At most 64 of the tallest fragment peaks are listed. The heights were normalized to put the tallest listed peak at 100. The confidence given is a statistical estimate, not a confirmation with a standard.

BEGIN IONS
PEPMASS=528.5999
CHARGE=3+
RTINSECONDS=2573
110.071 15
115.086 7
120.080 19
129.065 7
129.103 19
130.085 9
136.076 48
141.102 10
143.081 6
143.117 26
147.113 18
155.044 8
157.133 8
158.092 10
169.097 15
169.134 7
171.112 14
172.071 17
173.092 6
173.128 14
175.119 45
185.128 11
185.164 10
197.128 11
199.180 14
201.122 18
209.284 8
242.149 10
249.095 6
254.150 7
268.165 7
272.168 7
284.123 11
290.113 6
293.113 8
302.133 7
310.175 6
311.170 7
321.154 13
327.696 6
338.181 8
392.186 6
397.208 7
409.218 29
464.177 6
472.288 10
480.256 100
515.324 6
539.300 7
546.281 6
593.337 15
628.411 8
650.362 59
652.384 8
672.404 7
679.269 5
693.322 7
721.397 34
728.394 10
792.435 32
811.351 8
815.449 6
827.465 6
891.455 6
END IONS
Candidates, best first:
1. GNYEQSLAAGIAAYR [0.99]
Molecular formula: C69H106N20O23
Explained intensity: 62%
Bonds covered: 11 of 14
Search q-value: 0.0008
Order taken from the database: G1-N2, Y3-E4, Q5-S6
Fragment assignments: y(1) (175.119), y(2) (338.181), y(3) (409.218), y(4) (480.256), y(5) (593.337), y(6) (650.362), y(7) (721.397), y(8) (792.435), b(2) (172.071), b(4) (464.177), b(6) (679.269), y(1)-17 (158.092), y(2)-17 (321.154), b(2)-17 (155.044), AA-28 internal (115.086), AG internal (129.065), AA internal (143.081), GI-28 internal (143.117), LA-28 internal (157.133), GI internal (171.112), SL-28 internal (173.128), LA internal (185.128), SL internal (201.122), AGI internal (242.149), YE internal (293.113), Y immonium (136.076)

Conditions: The digest was prepared with trypsin. The peptide ions were fragmented by HCD; the mass spectrometer was Q Exactive.